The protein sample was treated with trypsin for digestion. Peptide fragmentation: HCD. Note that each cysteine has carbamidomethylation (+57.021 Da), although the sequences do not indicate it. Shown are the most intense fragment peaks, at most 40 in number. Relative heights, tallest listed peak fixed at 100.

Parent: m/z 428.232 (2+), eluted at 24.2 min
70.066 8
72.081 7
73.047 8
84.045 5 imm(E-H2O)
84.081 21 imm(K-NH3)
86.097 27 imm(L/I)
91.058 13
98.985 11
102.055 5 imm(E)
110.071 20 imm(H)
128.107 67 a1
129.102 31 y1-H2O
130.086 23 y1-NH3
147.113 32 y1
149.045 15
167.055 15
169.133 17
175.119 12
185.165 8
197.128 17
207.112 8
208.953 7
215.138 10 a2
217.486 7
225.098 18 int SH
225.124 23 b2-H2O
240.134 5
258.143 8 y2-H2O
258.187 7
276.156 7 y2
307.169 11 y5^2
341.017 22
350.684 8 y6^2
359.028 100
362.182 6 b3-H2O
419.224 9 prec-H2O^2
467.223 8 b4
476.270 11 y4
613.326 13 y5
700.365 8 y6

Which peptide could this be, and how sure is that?
[Acetyl]-LSHSIEK (0.90)

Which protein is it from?
Retinol dehydrogenase 7 (Rdh7, O88451), residues 218 to 224.

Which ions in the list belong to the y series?
y1, y2, y4, y5 and y6.

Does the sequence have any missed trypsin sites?
No missed sites.

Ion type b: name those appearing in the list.
b4.